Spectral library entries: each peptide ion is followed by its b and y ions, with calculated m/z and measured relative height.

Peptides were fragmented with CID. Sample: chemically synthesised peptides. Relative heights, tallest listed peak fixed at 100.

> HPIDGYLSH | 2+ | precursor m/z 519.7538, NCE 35
156.08,18 [y1]  235.12,39 [b2]  243.11,11 [y2]
348.20,1 [b3]  356.19,7 [y3]  442.22,7 [b8++]
451.22,100 [y8++]  463.23,6 [b4]  576.28,11 [y5]
683.31,3 [b6]  691.30,14 [y6]  796.40,13 [b7]
804.39,35 [y7]  883.43,31 [b8]  901.44,33 [y8]

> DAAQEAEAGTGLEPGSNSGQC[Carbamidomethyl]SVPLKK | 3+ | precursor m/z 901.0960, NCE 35
386.17,2 [b4]  480.27,1 [y8++]  485.34,12 [y4]
515.21,7 [b5]  552.30,2 [y10++]  584.41,1 [y5]
586.25,7 [b6]  609.32,2 [y11++]  652.84,1 [y12++]
671.45,3 [y6]  681.35,1 [y13++]  715.29,10 [b7]
729.87,52 [y14++]  786.33,27 [b8]  794.39,25 [y15++]
831.48,1 [y7]  843.35,7 [b9]  850.94,12 [y16++]
879.45,40 [y17++]  929.97,26 [y18++]  944.40,9 [b10]
958.48,100 [y19++]  959.53,23 [y8]  994.00,61 [y20++]
1001.42,3 [b11]  1016.56,1 [y9]  1058.52,53 [y21++]
1094.04,70 [y22++]  1103.59,1 [y10]  1114.50,8 [b12]
1158.56,49 [y23++]  1222.59,12 [y24++]  1243.54,20 [b13]
1258.11,4 [y25++]  1458.74,1 [y14]

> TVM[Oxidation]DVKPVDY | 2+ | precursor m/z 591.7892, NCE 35
182.08,6 [y1]  201.12,10 [b2]  297.11,20 [y2]
348.16,5 [b3]  463.19,7 [b4]  491.73,100 [y8++]
493.23,28 [y4]  501.25,37 [b9++]  541.27,5 [y9++]
562.25,32 [b5]  621.32,33 [y5]  690.35,5 [b6]
720.39,9 [y6]  835.42,21 [y7]  886.47,28 [b8]
982.46,59 [y8]  1001.50,21 [b9]

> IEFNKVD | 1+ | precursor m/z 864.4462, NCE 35
361.21,4 [y3]  390.20,11 [b3]  475.25,4 [y4]
504.25,10 [b4]  622.32,13 [y5]  632.34,29 [b5]
731.41,100 [b6]  751.36,1 [y6]

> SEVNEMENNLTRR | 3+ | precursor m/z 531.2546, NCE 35
217.08,13 [b2]  316.15,2 [b3]  387.22,1 [y6++]
451.74,3 [y7++]  517.26,7 [y8++]  581.79,5 [y9++]
638.81,35 [y10++]  688.34,100 [y11++]  752.86,2 [y12++]

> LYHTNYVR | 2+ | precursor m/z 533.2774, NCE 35
175.12,2 [y1]  274.19,2 [y2]  277.15,3 [b2]
395.20,100 [y6++]  414.21,19 [b3]  437.25,3 [y3]
476.74,20 [y7++]  515.26,26 [b4]  551.29,12 [y4]
629.30,1 [b5]  652.34,40 [y5]  789.40,26 [y6]
792.37,2 [b6]  891.44,4 [b7]

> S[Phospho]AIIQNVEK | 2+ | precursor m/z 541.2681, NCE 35
239.04,6 [b2]  276.16,5 [y2]  352.13,81 [b3]
375.22,3 [y3]  422.25,9 [y7++]  457.77,3 [y8++]
465.21,16 [b4]  489.27,16 [y4]  593.27,3 [b5]
617.33,39 [y5]  707.31,2 [b6]  730.41,100 [y6]
806.38,5 [b7]  843.49,8 [y7]  935.42,5 [b8]